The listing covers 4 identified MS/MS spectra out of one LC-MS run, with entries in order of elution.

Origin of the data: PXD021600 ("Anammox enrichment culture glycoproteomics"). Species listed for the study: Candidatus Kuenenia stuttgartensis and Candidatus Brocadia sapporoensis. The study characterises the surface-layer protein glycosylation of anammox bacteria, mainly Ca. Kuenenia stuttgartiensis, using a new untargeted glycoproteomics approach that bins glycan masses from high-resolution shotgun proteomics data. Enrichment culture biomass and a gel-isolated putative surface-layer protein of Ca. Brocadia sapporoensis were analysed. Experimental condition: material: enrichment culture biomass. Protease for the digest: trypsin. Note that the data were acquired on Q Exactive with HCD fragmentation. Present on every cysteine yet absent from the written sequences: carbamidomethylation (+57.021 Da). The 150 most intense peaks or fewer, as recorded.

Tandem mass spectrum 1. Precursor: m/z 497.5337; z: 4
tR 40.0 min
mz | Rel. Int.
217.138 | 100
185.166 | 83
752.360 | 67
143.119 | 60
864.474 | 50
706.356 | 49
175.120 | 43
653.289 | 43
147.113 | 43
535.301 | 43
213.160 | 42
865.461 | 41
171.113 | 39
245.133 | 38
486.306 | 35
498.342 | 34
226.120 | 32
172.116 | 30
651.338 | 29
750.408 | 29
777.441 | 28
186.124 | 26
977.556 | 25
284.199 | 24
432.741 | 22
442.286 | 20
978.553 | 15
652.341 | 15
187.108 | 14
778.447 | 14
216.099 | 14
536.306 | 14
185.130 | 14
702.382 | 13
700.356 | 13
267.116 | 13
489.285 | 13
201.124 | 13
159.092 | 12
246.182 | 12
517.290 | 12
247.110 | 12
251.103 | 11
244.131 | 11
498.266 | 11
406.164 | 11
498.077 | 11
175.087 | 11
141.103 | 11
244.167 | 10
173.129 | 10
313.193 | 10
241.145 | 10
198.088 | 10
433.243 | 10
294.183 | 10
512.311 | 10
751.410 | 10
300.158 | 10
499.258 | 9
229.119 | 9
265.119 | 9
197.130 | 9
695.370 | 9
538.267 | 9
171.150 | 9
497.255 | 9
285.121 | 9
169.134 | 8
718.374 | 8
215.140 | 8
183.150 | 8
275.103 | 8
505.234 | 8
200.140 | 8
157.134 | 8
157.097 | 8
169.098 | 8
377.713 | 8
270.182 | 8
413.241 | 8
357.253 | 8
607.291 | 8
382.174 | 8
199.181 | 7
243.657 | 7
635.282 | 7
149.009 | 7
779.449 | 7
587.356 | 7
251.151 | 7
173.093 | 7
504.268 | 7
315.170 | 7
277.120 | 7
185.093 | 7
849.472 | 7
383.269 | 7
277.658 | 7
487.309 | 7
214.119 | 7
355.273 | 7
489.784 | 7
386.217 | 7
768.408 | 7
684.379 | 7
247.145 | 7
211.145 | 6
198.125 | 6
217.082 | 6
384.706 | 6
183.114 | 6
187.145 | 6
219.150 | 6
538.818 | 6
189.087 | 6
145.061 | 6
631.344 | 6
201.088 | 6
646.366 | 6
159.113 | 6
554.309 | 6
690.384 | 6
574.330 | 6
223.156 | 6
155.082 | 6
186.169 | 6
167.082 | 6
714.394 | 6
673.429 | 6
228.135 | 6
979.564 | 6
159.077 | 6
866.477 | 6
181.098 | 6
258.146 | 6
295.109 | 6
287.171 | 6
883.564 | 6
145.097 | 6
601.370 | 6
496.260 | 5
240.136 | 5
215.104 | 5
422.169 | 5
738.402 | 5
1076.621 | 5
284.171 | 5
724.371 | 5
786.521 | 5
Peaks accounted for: 147.113 is y1 +K, 284.171 is y2 +H, 535.301 is y5 +PGP, 777.441 is y8 +GGK, 864.474 is y9 +S, 432.741 is y9++, 977.556 is y10 +L, 489.285 is y10++, 1076.621 is y11 +V, 538.818 is y11++, 574.330 is y12++ +A, 646.366 is y14++ +GS, 738.402 is y16++ +PS, 213.160 is b2 +VI, 284.199 is b3 +A, 383.269 is b4 +V, 512.311 is b5 +E, 185.166 is a2, 355.273 is a4, 198.088 is internal GSA-H2O, 216.099 is internal GSA, 240.136 is internal SAV-H2O, 258.146 is internal SAV, 300.158 is internal AVE, 315.170 is internal GSAV, 413.241 is internal IAVE, 499.258 is internal PSGSAV, 186.169 is a2 isotope, 433.243 is y9++ isotope, 489.784 is y10++ isotope, 536.306 is y5 isotope, 778.447 is y8 isotope, 779.449 is y8 2nd isotope, 978.553 is y10 isotope, 979.564 is y10 2nd isotope
Hits:
* VIAVEPSGSAVLSGGKPGPHK, probability 0.90
Modifications: none
Precursor error: +8.0 ppm
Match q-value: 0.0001

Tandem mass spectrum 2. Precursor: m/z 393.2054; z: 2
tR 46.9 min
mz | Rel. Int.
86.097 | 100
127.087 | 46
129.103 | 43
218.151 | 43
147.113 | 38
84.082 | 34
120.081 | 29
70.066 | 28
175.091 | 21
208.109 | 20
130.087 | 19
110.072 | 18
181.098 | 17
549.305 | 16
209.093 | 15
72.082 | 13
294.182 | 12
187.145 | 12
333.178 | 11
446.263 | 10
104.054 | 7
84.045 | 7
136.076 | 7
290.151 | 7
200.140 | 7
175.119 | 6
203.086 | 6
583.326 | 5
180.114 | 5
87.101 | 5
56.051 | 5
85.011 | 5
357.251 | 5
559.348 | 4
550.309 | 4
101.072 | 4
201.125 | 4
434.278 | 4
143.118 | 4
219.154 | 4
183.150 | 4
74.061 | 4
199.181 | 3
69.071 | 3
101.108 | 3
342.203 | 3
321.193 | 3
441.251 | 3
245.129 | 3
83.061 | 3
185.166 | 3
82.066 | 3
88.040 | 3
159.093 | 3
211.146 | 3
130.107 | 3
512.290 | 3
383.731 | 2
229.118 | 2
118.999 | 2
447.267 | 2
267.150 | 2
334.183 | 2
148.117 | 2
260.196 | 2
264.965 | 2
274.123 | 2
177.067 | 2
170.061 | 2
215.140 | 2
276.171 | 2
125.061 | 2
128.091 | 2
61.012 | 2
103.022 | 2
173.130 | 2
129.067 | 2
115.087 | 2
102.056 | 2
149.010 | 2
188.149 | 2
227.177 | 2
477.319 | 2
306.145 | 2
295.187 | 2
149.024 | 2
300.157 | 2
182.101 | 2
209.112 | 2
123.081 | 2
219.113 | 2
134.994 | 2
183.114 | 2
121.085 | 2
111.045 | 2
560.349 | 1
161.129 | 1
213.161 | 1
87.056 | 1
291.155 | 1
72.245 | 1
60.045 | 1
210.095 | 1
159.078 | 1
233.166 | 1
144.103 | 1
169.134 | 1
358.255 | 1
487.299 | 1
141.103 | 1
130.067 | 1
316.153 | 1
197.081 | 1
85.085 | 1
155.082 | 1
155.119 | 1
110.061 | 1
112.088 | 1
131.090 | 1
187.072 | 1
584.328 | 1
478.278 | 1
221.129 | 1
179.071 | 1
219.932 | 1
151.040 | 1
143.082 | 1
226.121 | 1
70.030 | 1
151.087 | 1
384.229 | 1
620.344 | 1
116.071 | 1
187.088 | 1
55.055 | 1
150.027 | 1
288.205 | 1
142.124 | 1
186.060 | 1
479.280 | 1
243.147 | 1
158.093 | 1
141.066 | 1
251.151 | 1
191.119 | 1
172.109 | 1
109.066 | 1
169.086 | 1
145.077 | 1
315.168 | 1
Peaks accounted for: 147.113 is y1 +K, 294.182 is y2 +F, 441.251 is y3 +F, 512.290 is y4 +A, 583.326 is y5 +A, 203.086 is b2 +AM, 274.123 is b3 +A, 129.103 is y1-H2O, 130.087 is y1-NH3, 276.171 is y2-H2O, 175.091 is a2, 84.082 is immonium K-NH3, 101.108 is immonium K, 104.054 is immonium M, 120.081 is immonium F, 85.085 is immonium K-NH3 isotope, 121.085 is immonium F isotope, 130.107 is y1-H2O isotope, 131.090 is y1-NH3 isotope, 148.117 is y1 isotope, 295.187 is y2 isotope, 584.328 is y5 isotope
Hits:
* AMAAFFK, probability 0.99
Modifications: none
Precursor error: +2.6 ppm
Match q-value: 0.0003

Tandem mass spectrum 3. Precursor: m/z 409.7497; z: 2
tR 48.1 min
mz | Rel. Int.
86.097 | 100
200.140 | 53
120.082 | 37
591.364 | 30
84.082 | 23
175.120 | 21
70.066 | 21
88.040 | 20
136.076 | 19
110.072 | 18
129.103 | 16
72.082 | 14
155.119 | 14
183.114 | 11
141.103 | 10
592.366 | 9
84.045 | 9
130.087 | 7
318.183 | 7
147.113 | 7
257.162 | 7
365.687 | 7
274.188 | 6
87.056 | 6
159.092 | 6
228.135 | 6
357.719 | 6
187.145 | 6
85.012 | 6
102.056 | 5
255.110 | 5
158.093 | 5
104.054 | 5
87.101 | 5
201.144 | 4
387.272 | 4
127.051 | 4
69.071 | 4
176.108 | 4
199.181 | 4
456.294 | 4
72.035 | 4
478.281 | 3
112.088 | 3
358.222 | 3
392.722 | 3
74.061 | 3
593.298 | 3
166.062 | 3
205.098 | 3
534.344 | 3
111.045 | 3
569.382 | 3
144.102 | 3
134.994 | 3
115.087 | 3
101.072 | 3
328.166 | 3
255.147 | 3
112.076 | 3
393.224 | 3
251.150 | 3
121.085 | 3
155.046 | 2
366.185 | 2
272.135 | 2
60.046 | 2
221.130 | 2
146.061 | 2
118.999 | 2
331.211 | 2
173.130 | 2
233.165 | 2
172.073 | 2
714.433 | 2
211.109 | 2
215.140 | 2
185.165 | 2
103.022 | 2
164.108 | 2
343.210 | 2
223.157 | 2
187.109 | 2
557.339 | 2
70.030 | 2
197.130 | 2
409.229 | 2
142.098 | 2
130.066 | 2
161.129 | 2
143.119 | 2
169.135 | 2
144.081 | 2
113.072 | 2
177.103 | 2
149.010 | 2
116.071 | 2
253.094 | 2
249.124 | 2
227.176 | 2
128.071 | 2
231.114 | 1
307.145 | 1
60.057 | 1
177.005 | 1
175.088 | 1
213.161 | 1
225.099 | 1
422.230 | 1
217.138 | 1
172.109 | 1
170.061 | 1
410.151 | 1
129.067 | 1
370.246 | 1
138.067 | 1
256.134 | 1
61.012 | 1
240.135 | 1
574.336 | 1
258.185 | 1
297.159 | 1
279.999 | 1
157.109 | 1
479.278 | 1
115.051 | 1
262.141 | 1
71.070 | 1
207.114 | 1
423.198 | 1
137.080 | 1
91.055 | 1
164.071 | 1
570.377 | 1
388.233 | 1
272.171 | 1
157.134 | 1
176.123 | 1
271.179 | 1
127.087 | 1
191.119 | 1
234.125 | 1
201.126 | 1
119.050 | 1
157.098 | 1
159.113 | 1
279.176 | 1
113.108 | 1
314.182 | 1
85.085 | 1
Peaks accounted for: 175.120 is y1 +R, 274.188 is y2 +V, 387.272 is y3 +I, 534.344 is y4 +F, 591.364 is y5 +G, 228.135 is b2 +NI, 157.109 is y1-H2O, 158.093 is y1-NH3, 370.246 is y3-NH3, 574.336 is y5-NH3, 211.109 is b2-NH3, 87.056 is a1, 200.140 is a2, 257.162 is a3, 177.103 is internal GF-CO, 185.165 is internal IV-CO, 205.098 is internal GF, 213.161 is internal IV, 318.183 is internal IGF, 72.082 is immonium V, 86.097 is immonium L/I, 112.088 is immonium R-NH3, 120.082 is immonium F, 87.101 is immonium L/I isotope, 121.085 is immonium F isotope, 176.123 is y1 isotope, 201.144 is a2 isotope, 592.366 is y5 isotope
Hits:
* NIGFIVR, probability 0.95
Modifications: none
Precursor error: +4.7 ppm
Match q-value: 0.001

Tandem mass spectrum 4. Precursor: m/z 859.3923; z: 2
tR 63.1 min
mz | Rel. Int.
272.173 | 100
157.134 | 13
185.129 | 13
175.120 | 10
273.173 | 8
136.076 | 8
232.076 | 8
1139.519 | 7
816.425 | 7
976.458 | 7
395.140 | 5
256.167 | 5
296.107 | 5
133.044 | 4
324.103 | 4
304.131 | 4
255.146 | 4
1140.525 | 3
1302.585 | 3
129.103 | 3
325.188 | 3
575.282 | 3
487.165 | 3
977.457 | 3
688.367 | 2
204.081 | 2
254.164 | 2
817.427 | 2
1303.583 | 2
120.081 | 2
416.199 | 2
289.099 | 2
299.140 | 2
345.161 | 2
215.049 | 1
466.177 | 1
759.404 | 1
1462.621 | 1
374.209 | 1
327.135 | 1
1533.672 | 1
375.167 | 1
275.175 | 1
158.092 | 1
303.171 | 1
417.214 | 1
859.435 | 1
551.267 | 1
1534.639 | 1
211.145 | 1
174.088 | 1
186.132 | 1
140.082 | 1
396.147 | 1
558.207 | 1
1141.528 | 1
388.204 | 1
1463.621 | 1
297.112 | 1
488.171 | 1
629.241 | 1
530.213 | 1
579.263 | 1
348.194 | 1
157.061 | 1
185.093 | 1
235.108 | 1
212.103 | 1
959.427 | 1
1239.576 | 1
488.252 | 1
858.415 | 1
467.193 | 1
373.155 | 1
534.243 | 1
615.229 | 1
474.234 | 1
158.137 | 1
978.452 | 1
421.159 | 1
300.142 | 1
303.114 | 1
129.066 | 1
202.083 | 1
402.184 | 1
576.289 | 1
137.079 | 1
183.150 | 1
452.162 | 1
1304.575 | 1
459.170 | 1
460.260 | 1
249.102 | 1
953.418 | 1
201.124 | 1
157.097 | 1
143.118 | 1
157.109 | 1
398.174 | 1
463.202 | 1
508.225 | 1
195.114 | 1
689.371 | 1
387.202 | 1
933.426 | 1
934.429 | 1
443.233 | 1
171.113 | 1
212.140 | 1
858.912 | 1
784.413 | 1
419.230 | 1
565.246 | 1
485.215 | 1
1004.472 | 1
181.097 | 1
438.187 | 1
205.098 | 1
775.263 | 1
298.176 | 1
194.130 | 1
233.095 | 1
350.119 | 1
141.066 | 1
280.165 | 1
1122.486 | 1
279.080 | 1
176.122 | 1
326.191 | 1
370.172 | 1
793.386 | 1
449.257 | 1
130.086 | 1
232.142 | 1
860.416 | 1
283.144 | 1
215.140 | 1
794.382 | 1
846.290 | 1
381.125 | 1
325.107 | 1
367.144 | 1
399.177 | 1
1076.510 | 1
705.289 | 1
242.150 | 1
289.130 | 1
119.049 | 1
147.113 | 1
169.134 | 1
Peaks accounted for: 175.120 is y1 +R, 272.173 is y2 +P, 387.202 is y3 +D, 474.234 is y4 +S, 575.282 is y5 +T, 688.367 is y6 +L, 759.404 is y7 +A, 816.425 is y8 +G, 976.458 is y9 +C, 1139.519 is y10 +Y, 1302.585 is y11 +Y, 1462.621 is y12 +C, 185.129 is b2 +AI, 256.167 is b3 +A, 416.199 is b4 +C, 579.263 is b5 +Y, 157.109 is y1-H2O, 158.092 is y1-NH3, 254.164 is y2-H2O, 255.146 is y2-NH3, 370.172 is y3-NH3, 959.427 is y9-NH3, 1122.486 is y10-NH3, 157.134 is a2, 388.204 is a4, 551.267 is a5, 129.066 is internal GA, 204.081 is internal AC-CO, 215.140 is internal LT, 232.076 is internal AC, 242.150 is internal GAL, 289.099 is internal CGA, 296.107 is internal CY-CO, 299.140 is internal YY-CO, 324.103 is internal CY, 327.135 is internal YY, 345.161 is internal IAC, 381.125 is internal YCG, 395.140 is internal ACY, 402.184 is internal CGAL, 452.162 is internal YCGA, 487.165 is internal CYY, 508.225 is internal IACY, 558.207 is internal ACYY, 133.044 is immonium C(cam), 136.076 is immonium Y, 137.079 is immonium Y isotope, 158.137 is a2 isotope, 176.122 is y1 isotope, 186.132 is b2 isotope, 273.173 is y2 isotope, 297.112 is internal CY-CO isotope, 300.142 is internal YY-CO isotope, 325.107 is internal CY isotope, 396.147 is internal ACY isotope, 488.171 is internal CYY isotope, 576.289 is y5 isotope, 689.371 is y6 isotope, 817.427 is y8 isotope, 977.457 is y9 isotope, 1140.525 is y10 isotope, 1141.528 is y10 2nd isotope, 1303.583 is y11 isotope, 1463.621 is y12 isotope
Hits:
* AIACYYCGALTSDPR, probability 0.99
Modifications: only the fixed ones
Precursor error: +5.9 ppm
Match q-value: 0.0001